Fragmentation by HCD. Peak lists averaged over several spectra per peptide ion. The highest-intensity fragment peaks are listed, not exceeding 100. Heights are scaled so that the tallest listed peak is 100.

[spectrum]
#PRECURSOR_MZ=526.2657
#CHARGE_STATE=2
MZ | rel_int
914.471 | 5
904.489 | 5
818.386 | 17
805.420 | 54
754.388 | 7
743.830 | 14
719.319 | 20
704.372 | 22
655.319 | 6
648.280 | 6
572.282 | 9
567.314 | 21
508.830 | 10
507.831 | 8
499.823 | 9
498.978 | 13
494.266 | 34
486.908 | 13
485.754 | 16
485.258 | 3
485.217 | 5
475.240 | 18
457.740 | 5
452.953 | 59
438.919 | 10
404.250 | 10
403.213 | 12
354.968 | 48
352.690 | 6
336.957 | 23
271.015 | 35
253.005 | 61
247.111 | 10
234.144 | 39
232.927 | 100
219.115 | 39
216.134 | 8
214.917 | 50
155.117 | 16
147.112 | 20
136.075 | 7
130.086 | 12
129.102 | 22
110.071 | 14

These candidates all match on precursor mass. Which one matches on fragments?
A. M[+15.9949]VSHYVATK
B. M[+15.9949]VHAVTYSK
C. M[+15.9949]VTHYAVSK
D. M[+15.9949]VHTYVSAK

Best fit: C

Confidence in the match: near certain, 99%
Peak labels: imm(H) 110.071 | y1-H2O 129.102 | y1-NH3 130.086 | imm(Y) 136.075 | y1 147.112 | y2-H2O 216.134 | a2 219.115 | y2 234.144 | b2 247.111 | y6^2 352.690 | y7^2 403.213 | y4 404.250 | b4 485.217 | p-CH4SO^2 494.266 | y5 567.314 | b5 648.280 | b6-CH4SO 655.319 | y6 704.372 | b6 719.319 | b7-CH4SO 754.388 | y7 805.420 | b7 818.386 | y8 904.489